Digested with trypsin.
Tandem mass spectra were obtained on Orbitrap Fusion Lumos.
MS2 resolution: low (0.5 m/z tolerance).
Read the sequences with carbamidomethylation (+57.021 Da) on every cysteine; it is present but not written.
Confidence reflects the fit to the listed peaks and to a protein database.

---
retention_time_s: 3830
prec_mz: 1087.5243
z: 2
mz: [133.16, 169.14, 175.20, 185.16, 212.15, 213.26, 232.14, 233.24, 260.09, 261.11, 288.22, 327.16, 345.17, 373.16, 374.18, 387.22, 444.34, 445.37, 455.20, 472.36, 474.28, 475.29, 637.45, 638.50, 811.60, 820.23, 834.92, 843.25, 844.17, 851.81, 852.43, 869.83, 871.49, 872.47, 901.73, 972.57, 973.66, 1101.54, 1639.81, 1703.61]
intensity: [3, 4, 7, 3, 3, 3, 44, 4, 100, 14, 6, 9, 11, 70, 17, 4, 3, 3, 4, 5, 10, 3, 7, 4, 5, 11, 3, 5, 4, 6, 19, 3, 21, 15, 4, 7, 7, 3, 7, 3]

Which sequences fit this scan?
CVIVPNDQM[Oxidation]ETPHYSVLR
Match confidence: 0.99

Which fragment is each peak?
133.16 a1 | 175.20 y1 | 232.14 a2 | 260.09 b2 | 288.22 y2 | 345.17 a3 | 373.16 b3 | 374.18 b3 13C | 387.22 y3 | 444.34 a4 | 455.20 b4-NH3 | 472.36 b4 | 474.28 y4 | 475.29 y4 13C | 637.45 y5 | 638.50 y5 13C | 851.81 y14++ | 871.49 y7 | 901.73 y15++ | 972.57 y8 | 1101.54 y9

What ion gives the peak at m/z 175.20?
The peak at m/z 175.20 is assigned to y1, which represents the last residue (R), charge 1+.

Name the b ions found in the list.
b2, b3 and b4.

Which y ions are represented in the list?
y1, y2, y3, y4, y5, y7, y8, y9, y14 and y15.